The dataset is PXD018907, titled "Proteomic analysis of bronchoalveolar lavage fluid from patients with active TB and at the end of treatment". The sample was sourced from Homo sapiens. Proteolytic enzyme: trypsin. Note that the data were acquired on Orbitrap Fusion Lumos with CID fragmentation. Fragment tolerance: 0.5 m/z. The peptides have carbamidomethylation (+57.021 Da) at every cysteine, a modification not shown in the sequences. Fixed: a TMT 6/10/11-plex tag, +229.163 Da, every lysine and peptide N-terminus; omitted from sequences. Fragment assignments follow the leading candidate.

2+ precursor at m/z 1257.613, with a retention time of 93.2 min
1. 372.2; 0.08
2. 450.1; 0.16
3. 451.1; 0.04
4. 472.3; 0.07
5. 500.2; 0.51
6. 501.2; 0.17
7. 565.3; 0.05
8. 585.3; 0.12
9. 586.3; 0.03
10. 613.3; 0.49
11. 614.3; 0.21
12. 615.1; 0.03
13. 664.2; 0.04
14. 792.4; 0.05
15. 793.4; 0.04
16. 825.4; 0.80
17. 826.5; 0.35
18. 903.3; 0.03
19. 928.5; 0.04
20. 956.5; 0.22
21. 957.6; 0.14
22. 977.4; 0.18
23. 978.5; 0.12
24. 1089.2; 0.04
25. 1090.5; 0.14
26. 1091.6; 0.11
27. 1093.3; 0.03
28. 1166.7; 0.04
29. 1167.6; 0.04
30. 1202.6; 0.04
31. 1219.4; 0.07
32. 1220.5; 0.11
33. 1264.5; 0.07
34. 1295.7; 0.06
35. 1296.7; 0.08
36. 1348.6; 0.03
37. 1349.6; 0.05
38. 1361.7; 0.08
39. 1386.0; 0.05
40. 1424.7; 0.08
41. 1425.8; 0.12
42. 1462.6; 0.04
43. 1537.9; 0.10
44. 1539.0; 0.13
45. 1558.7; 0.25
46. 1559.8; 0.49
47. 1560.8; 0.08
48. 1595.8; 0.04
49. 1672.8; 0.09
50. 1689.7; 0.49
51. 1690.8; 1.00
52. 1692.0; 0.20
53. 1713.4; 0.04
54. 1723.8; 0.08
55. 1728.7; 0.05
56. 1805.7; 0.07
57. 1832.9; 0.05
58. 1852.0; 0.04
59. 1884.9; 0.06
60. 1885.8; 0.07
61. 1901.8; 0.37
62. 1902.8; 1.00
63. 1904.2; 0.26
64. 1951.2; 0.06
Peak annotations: 825.4 = b6; 500.2 = b3; 1689.7 = y14; 613.3 = b4; 1901.8 = y16; 826.5 = b6 iso1; 1558.7 = y13; 956.5 = b7; 614.3 = b4 iso1; 977.4 = y8; 501.2 = b3 iso1; 450.1 = y3; 957.6 = b7 iso1; 1090.5 = y9; 585.3 = a4; 978.5 = y8 iso1; 1091.6 = y9 iso1; 1537.9 = b12; 1672.8 = y14-NH3; 372.2 = b2; 1424.7 = b11; 1885.8 = y16-NH3 iso1; 472.3 = a3; 1219.4 = y10; 1884.9 = y16-NH3; 1295.7 = b10; 565.3 = y4; 1832.9 = b15-H2O; 792.4 = y6; 1166.7 = b9; 451.1 = y3 iso1; 664.2 = y5; 928.5 = a7; 1202.6 = y10-NH3; 1348.6 = y11; 903.3 = y7-NH3
Possible sequences: {"AAQLPDMPLEELGQQVDCDR": "99%"}
Modifications: only the fixed ones
Formula: C102[13C]4H173N28[15N]O37S2
Calculated monoisotopic mass: 2513.2093 Da
Intensity explained: 58%
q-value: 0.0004
Protein's organism: Homo sapiens
Order taken from the database: A1-A2, P5-D6, P8-L9, G13-Q14, C18-R20